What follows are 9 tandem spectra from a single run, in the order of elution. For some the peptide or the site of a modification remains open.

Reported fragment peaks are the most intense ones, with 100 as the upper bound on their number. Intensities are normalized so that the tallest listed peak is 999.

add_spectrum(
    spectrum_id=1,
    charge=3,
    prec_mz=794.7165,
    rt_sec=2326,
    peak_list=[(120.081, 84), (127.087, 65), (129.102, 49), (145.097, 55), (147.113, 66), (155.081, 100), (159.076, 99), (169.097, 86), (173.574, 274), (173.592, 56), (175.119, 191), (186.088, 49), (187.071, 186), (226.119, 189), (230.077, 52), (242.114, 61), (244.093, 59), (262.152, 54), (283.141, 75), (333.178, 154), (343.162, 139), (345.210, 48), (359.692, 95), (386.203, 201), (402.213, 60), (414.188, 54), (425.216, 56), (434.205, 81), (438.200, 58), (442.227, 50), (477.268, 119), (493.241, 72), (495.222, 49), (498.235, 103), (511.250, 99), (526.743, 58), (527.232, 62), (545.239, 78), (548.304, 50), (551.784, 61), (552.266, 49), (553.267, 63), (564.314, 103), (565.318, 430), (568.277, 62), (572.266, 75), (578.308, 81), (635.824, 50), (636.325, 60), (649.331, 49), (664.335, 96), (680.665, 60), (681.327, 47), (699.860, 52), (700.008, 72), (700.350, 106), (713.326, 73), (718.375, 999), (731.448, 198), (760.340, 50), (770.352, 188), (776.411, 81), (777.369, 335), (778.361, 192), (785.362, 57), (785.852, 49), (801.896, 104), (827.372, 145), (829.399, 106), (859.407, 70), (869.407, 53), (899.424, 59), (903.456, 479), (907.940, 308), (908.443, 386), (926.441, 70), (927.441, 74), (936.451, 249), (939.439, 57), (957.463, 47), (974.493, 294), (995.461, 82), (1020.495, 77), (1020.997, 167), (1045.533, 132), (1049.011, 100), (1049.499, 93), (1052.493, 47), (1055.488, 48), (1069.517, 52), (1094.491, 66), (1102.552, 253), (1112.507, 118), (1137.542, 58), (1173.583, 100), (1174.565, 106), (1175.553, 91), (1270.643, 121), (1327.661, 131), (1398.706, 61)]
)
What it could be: no confident match

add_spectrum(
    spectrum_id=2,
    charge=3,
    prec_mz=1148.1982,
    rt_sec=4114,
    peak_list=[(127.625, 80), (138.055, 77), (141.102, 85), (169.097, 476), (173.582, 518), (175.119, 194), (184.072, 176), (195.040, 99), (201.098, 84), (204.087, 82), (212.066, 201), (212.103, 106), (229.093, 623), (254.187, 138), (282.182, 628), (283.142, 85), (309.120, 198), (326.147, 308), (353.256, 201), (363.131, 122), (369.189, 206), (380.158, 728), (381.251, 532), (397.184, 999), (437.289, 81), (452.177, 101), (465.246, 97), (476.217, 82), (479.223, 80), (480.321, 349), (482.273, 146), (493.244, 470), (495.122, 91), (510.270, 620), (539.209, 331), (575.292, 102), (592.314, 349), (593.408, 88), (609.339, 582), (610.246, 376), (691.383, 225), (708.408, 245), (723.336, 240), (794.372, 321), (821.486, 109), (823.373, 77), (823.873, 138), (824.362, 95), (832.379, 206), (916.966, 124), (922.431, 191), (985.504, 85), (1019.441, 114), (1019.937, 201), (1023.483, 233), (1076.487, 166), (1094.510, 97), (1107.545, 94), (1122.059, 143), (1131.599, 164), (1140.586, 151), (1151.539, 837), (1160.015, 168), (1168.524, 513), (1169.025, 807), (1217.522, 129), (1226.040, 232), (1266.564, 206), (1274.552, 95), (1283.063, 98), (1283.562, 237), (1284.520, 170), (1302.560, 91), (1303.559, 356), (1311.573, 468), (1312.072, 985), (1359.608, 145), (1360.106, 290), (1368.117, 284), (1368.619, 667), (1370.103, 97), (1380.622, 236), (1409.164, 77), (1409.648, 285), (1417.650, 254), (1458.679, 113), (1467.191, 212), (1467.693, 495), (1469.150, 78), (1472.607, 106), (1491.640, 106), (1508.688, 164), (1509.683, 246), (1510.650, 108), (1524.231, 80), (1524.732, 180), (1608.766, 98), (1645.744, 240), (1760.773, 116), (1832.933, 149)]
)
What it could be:
#1 NNPAIVVIGNN[Deamidated]GQINYDHQNDGATQALASC[Methylthio]QR - 90%
#2 NNPAIVVIGNNGQIN[Deamidated]YDHQNDGATQALASC[Methylthio]QR - 10%
Too few site-determining ions to place the modification firmly.
Elemental formula: C141H224N46O51S2; Precursor error: -1.8 ppm; Matched intensity: 80%
Peak annotations, assuming the first: 397.184 -> b4 | 1312.072 -> y24 2+ isotope | 1151.539 -> y11 | 1169.025 -> y21 2+ isotope | 380.158 -> b4-NH3 | 1368.619 -> y25 2+ isotope | 282.182 -> internal-PAI | 229.093 -> b2 | 510.270 -> b5 | 609.339 -> b6 | 381.251 -> internal-PAIV | 1168.524 -> y21 2+ | 1467.693 -> y27 2+ isotope | 169.097 -> internal-PA | 493.244 -> b5-NH3 | 1311.573 -> y24 2+ | 610.246 -> y5 | 592.314 -> b6-NH3 | 480.321 -> internal-PAIVV | 539.209 -> y4 | 794.372 -> y7 | 326.147 -> b3 | 1360.106 -> y25-NH3 2+ isotope | 1368.117 -> y25 2+ | 1417.650 -> y26 2+ | 1509.683 -> y14 isotope | 708.408 -> b7 | 1645.744 -> y15 | 723.336 -> y6 | 1283.562 -> y23 2+ isotope | 1380.622 -> y13 | 1023.483 -> y9 | 1226.040 -> y22 2+ | 691.383 -> b7-NH3 | 1467.191 -> y27 2+ | 369.189 -> a4 | 1266.564 -> y12 | 212.066 -> b2-NH3 | 1019.937 -> y18 2+ isotope | 309.120 -> b3-NH3 | 175.119 -> y1 | 922.431 -> y8 | 1160.015 -> y21-NH3 2+ | 1076.487 -> y10-H2O | 1508.688 -> y14 | 482.273 -> a5 | 1359.608 -> y25-NH3 2+ | 823.873 -> y15 2+ isotope | 1217.522 -> y22-NH3 2+ | 1760.773 -> y16 | 1019.441 -> y18 2+ | 1458.679 -> y27-NH3 2+ | 821.486 -> b8 | 1491.640 -> y14-NH3 | 452.177 -> y3 | 1283.063 -> y23 2+ | 1094.510 -> y10 | 1274.552 -> y23-NH3 2+ | 1302.560 -> y24-H2O 2+ | 593.408 -> internal-PAIVVI | 283.142 -> internal-NPA | 141.102 -> internal-PA-CO | 201.098 -> a2 | 823.373 -> y15 2+

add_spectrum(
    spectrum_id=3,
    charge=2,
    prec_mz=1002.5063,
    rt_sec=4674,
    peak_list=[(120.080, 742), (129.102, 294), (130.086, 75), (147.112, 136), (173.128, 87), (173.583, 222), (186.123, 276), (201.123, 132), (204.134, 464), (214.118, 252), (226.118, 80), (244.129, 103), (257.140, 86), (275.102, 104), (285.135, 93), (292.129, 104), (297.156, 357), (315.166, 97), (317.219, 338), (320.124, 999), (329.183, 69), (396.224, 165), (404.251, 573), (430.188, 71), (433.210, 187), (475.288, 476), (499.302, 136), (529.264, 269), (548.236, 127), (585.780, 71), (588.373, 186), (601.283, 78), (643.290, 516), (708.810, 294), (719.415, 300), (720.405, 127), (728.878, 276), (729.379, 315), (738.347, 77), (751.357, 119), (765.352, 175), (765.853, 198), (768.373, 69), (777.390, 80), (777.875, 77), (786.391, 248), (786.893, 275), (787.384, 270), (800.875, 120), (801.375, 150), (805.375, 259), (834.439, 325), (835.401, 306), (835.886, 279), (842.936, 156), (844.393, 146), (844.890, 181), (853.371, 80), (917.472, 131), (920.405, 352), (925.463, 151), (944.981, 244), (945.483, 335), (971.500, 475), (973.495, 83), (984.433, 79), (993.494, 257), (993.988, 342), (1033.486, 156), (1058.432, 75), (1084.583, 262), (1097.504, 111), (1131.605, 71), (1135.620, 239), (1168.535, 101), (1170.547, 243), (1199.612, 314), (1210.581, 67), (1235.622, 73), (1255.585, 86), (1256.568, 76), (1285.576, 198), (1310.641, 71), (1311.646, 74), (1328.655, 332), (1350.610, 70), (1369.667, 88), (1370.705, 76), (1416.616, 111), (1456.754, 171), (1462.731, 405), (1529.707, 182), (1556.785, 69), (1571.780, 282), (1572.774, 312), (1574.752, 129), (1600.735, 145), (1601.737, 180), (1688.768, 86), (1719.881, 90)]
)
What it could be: no reliable match

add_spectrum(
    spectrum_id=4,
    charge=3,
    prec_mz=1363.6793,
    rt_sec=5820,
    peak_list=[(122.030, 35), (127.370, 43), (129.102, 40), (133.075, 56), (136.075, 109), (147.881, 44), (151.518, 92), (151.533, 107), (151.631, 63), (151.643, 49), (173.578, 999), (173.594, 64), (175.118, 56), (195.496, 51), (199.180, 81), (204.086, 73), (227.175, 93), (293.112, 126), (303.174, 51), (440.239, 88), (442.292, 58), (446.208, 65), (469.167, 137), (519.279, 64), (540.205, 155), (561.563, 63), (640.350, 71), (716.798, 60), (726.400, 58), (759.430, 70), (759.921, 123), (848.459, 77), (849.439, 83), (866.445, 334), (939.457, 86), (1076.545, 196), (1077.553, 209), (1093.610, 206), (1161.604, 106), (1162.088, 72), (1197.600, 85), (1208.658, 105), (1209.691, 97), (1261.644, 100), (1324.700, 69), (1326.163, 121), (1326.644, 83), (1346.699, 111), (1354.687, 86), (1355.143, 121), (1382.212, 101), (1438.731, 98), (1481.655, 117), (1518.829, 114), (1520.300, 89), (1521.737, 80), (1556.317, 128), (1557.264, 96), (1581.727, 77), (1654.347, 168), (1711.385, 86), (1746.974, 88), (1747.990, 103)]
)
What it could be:
#1 LLYEC[Methylthio]NPVAYIIEQ[Deamidated]AGGMATTGTQPVLDVKPESIHQR - 25%
#2 LLYEC[Methylthio]NPVAYIIEQAGGMATTGTQ[Deamidated]PVLDVKPESIHQR - 20%
Too few site-determining ions to place the modification firmly.
Peak annotations, assuming the first: 866.445 -> y7 | 1093.610 -> y9 | 1654.347 -> y31 2+ | 1556.317 -> y29 2+ | 1326.163 -> y25 2+ | 136.075 -> imm. Y | 1161.604 -> y22 2+ | 1208.658 -> y10 | 1747.990 -> y15 isotope | 1261.644 -> y24 2+ | 1438.731 -> b12 | 227.175 -> b2 | 440.239 -> y3 | 1746.974 -> y15 | 1711.385 -> y32 2+ | 199.180 -> a2 | 640.350 -> y5 | 759.430 -> y13 2+ | 519.279 -> b4 | 175.118 -> y1 | 303.174 -> y2

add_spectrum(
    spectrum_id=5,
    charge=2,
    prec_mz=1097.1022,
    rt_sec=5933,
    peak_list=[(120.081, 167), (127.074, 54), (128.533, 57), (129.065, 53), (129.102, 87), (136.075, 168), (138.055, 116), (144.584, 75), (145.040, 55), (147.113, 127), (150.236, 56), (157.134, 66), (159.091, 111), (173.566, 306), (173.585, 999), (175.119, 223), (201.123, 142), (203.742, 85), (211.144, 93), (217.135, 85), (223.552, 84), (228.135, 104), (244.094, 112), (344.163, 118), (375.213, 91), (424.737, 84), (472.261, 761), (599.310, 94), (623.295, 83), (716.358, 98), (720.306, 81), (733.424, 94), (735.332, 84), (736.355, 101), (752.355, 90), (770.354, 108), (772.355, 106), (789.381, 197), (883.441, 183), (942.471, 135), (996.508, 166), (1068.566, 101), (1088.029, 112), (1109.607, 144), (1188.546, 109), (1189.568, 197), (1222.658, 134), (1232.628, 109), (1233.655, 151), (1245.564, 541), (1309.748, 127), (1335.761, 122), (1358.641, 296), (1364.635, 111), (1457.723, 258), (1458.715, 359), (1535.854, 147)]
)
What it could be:
#1 EVEFQHLILLLQAWPPMK picked at isotope +1 - 65%
Peak annotations: 472.261 -> y4 | 883.441 -> b7 | 120.081 -> imm. F | 996.508 -> b8 | 1109.607 -> b9 | 201.123 -> a2 | 1309.748 -> y11 | 147.113 -> y1 | 1335.761 -> b11 | 159.091 -> imm. W | 770.354 -> b6 | 375.213 -> y3 | 129.102 -> y1-H2O

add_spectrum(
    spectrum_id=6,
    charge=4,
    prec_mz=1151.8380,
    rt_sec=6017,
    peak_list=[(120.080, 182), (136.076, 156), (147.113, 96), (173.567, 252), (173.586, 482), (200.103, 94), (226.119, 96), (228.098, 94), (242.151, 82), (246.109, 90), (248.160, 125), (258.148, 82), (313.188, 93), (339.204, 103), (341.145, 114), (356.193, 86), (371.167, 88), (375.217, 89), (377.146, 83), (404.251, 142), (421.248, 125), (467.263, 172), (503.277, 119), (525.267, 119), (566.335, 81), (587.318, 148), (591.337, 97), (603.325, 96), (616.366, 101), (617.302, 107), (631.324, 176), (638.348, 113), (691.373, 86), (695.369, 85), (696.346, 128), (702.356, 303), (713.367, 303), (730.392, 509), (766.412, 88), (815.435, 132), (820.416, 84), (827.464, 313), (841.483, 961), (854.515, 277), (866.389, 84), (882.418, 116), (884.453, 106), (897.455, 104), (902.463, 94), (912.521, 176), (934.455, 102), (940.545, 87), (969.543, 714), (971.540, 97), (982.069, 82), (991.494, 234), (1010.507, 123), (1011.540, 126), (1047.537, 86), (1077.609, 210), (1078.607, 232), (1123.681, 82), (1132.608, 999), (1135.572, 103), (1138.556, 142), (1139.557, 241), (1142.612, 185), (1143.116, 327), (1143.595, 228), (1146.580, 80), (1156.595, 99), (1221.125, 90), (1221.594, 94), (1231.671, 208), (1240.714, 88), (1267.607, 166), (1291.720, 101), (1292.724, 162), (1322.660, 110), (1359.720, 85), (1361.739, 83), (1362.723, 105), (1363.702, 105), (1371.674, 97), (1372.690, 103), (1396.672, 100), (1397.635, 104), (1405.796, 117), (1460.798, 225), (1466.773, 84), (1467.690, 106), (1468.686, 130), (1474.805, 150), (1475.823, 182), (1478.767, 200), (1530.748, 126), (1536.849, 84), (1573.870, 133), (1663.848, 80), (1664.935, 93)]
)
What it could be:
#1 LNQQFVPFTQLDLSYLQQEAYDRDFLAQVYGAPQLQVEK picked at isotope +1 - 80%
Peak annotations: 1132.608 -> y10 | 841.483 -> y7 | 969.543 -> y9 | 730.392 -> b6 | 713.367 -> b6-NH3 | 991.494 -> y25 3+ | 1231.671 -> y11 | 120.080 -> imm. F | 912.521 -> y8 | 631.324 -> b5 | 467.263 -> internal-PQLQ | 136.076 -> imm. Y | 587.318 -> internal-PFTQL | 1530.748 -> b25 2+ | 421.248 -> y7 2+ | 503.277 -> y4 | 339.204 -> internal-PQL | 616.366 -> y5 | 147.113 -> y1 | 603.325 -> a5 | 226.119 -> internal-GAP | 313.188 -> internal-LAQ | 375.217 -> y3 | 371.167 -> internal-NQQ | 356.193 -> b3 | 1359.720 -> y12 | 258.148 -> y2-H2O | 566.335 -> internal-PQLQV

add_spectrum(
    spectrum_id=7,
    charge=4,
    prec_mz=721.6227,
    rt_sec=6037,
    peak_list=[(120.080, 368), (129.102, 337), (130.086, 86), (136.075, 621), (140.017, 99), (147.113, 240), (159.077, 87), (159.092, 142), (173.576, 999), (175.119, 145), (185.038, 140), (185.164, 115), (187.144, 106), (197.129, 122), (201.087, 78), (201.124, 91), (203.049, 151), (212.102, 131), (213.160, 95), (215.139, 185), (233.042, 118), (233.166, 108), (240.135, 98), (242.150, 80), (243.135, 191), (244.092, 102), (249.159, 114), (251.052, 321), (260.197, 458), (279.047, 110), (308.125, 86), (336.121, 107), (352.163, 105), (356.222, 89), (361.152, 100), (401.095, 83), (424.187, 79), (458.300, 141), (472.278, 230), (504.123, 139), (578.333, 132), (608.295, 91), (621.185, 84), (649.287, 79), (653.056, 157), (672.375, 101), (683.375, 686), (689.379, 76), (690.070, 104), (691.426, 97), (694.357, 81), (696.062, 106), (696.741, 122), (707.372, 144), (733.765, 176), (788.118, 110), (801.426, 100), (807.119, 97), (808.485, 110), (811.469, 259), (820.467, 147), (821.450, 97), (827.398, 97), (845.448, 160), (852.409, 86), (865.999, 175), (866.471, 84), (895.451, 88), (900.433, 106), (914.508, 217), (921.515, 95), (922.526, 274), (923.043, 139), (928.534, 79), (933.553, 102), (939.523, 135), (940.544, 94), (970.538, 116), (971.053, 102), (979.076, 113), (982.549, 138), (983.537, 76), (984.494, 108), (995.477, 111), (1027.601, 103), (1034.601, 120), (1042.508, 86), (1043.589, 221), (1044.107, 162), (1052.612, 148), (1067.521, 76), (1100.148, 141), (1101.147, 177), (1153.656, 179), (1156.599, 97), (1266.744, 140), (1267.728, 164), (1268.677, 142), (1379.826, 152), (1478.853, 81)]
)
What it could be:
#1 EC[Methylthio]AN[Deamidated]GYLELLDHVLLTLQKPNPDLK - 75%
#2 EC[Methylthio]ANGYLELLDHVLLTLQKPNPDLK picked at isotope +1 - 15%
The 1 Da shift has two readings: isotope or deamidation.
Peak annotations, assuming the first: 683.375 -> y6 | 136.075 -> imm. Y | 260.197 -> y2 | 129.102 -> y1-H2O | 251.052 -> a2 | 922.526 -> y16 2+ | 811.469 -> y7 | 147.113 -> y1 | 472.278 -> y4 | 1043.589 -> y18 2+ | 1153.656 -> y10 | 733.765 -> y19 3+ | 865.999 -> y15 2+ | 653.056 -> y17 3+ | 1379.826 -> y12 | 1052.612 -> y9 | 1100.148 -> y19 2+ | 1266.744 -> y11 | 504.123 -> b5-H2O | 939.523 -> y8 | 1034.601 -> y9-H2O | 979.076 -> y17 2+ | 808.485 -> y14 2+ | 788.118 -> y20 3+ | 279.047 -> b2 | 336.121 -> internal-N[Deamidated]GY | 696.062 -> y18 3+ | 352.163 -> internal-DHV | 244.092 -> internal-AN[Deamidated]G | 807.119 -> y21 3+ | 921.515 -> y8-H2O | 130.086 -> y1-NH3 | 424.187 -> internal-PNPD

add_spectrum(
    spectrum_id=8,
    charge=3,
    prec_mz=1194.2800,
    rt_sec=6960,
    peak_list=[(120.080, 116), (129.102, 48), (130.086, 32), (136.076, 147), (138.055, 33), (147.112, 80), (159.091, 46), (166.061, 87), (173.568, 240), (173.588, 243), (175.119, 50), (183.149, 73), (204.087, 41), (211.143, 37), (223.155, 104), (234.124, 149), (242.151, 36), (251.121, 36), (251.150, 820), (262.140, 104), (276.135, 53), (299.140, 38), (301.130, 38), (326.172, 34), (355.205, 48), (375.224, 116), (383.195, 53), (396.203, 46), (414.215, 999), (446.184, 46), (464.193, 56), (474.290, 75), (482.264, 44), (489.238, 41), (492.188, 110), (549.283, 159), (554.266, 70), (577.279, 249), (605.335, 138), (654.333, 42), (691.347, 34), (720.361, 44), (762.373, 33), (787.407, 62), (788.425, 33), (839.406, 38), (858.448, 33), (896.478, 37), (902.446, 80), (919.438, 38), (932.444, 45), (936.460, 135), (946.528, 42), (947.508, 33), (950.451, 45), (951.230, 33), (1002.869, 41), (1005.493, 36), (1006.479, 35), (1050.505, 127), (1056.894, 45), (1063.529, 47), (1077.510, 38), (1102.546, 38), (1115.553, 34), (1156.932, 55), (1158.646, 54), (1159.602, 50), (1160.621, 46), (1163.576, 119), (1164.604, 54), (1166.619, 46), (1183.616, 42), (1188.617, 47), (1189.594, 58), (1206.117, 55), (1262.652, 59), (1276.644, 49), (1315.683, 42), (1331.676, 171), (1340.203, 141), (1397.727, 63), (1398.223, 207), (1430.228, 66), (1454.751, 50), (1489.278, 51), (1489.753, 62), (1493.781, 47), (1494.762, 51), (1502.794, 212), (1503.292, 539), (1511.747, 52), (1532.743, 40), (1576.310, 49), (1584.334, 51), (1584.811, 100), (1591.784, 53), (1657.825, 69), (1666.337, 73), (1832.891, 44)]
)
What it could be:
#1 LHYYPLN[Deamidated]GVLTAEYLLEEFRPDLIDMVLDK - 85%
Elemental formula: C167H254N36O49S; Precursor error: -0.8 ppm; Matched intensity: 56%
Peak annotations: 414.215 -> b3 | 251.150 -> b2 | 1503.292 -> y26 2+ isotope | 577.279 -> b4 | 1502.794 -> y26 2+ | 1331.676 -> y23-NH3 2+ | 549.283 -> a4 | 136.076 -> imm. Y | 1340.203 -> y23 2+ | 605.335 -> y5 | 375.224 -> y3 | 120.080 -> imm. F | 223.155 -> a2 | 262.140 -> y2 | 147.112 -> y1 | 902.446 -> b7 | 474.290 -> y4 | 183.149 -> internal-PL-CO | 1397.727 -> y24 2+ | 787.407 -> b6 | 464.193 -> internal-HYY | 383.195 -> internal-PLN[Deamidated]G | 1584.334 -> y27 2+ | 1454.751 -> b13-H2O | 129.102 -> y1-H2O | 1493.781 -> y26-H2O 2+ | 1188.617 -> prec-NH3 3+ | 396.203 -> b3-H2O | 482.264 -> internal-PLN[Deamidated]GV | 720.361 -> y6 | 946.528 -> y8 | 489.238 -> internal-YPLN[Deamidated] | 301.130 -> internal-HY | 211.143 -> internal-PL | 326.172 -> internal-PLN[Deamidated] | 130.086 -> y1-NH3

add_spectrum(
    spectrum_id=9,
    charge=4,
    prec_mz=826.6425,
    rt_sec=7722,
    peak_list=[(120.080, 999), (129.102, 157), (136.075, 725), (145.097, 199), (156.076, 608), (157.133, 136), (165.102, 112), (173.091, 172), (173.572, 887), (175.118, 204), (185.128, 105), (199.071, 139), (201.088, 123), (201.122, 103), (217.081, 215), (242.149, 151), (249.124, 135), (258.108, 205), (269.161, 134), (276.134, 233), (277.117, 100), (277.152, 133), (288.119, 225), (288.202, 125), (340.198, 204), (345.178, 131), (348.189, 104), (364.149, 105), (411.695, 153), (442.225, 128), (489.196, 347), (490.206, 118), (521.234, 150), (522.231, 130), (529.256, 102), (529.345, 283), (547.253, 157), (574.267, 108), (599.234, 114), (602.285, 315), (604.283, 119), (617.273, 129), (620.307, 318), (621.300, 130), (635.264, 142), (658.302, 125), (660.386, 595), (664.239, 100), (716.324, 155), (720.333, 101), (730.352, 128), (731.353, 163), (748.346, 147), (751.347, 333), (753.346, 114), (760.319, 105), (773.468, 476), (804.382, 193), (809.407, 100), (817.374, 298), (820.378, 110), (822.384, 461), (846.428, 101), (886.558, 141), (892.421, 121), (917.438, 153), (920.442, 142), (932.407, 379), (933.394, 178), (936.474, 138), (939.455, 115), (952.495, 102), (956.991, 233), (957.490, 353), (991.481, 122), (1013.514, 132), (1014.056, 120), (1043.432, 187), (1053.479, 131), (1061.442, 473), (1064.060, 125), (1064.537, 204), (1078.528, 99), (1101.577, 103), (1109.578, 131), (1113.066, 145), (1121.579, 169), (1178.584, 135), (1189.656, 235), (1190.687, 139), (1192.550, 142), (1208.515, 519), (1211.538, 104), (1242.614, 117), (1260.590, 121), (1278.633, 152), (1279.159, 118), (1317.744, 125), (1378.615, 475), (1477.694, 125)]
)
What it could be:
#1 FQSSAVMALQEASEAYLVGLFEDTNLC[Methylthio]AIH - 99%
Elemental formula: C145H223N35O47S3; Precursor error: +3.4 ppm; Matched intensity: 41%; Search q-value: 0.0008
Peak annotations: 120.080 -> imm. F | 136.075 -> imm. Y | 156.076 -> y1 | 1208.515 -> y10 | 1378.615 -> y12 | 1061.442 -> y9 | 822.384 -> b8 | 932.407 -> y8 | 489.196 -> y4 | 751.347 -> b7 | 620.307 -> b6 | 602.285 -> y5 | 817.374 -> y7 | 276.134 -> b2 | 288.119 -> internal-EAS | 340.198 -> y3 | 804.382 -> b8-H2O | 1043.432 -> y9-H2O | 716.324 -> y6 | 521.234 -> b5 | 1192.550 -> b11 | 269.161 -> y2 | 345.178 -> internal-SSAV | 730.352 -> y13-H2O 2+ | 1477.694 -> y13 | 364.149 -> internal-EAY

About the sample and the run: This one is from Mus musculus. The study compares the lacrimal gland proteome of a mouse model of Sjögren's disease and aqueous-deficient dry eye with wild-type control mice. Lacrimal glands from 38-week-old male NOD-derived NOR/LtJ mice and age- and sex-matched BALB/c controls were analysed by label-free quantitative proteomics. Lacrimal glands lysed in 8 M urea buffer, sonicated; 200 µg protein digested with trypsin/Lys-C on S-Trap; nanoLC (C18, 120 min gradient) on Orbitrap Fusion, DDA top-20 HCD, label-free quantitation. Sample details: material: lacrimal gland; strain: NOR/LtJ (NOD-derived); health: Sjögren's disease model (dry eye); time: 38 weeks of age; extract: urea lysate, S-Trap tryptic digest. Protein digestion was performed with trypsin. Instrument used: Orbitrap Fusion ETD. Fragmentation used: HCD.